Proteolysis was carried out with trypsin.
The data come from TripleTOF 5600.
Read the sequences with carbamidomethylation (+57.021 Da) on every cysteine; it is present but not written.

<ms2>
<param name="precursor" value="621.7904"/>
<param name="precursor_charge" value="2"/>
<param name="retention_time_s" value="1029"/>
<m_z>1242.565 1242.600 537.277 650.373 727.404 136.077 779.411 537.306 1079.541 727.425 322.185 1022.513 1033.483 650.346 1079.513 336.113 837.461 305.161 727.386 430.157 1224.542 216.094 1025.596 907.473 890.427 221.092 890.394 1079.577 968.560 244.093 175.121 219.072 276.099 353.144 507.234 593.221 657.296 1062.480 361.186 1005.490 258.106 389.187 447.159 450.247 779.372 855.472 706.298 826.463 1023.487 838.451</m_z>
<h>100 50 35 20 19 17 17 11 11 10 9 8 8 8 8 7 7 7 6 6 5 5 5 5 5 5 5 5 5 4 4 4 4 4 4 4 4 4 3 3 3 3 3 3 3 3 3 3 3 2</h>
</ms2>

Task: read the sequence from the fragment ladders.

From precursor m/z 621.7904 and charge 2+, the neutral mass comes to 1241.566 Da.

y series, read from the C-terminus, beginning at water plus a proton (19.018):
y1 175.121: +156.103 = R
y2 322.185: +147.064 = F
y3 450.247: +128.062 = Q
y4 537.277: +87.030 = S
y5 650.373: +113.096 = L/I
y6 779.411: +129.038 = E
y7 907.473: +128.062 = Q
y9 1079.513: +172.040 = a gap, perhaps D + G
Remaining mass between the last y ion and MH+: 163.06 = Y

b ions: N-terminus first, starting mass one proton (1.007):
b2 221.092: +220.085 = a gap, perhaps G + Y
b3 336.113: +115.021 = D
b5 593.221: +257.108 = a gap, perhaps A + W, or E + Q
b6 706.298: +113.077 = L/I

Between the cleavages of b 221.092 and y 1079.513, by the precursor mass: 57.02 = G

It matches YGDQEISQFR, which is 1241.568 Da by calculation. Telling L from I takes more than these masses.

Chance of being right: 0.99
Fragment annotation: immonium Y (136.077), y1+ (175.121), b2+ (221.092), y2-NH3+ (305.161), y2+ (322.185), b3+ (336.113), internal GDQE (430.157), b4-NH3+ (447.159), y3+ (450.247), y4+ (537.277), b5+ (593.221), y5+ (650.373), b6+ (706.298), y6+ (779.411), y7-NH3+ (890.427), y7+ (907.473), y9-NH3+ (1062.480), y9+ (1079.513)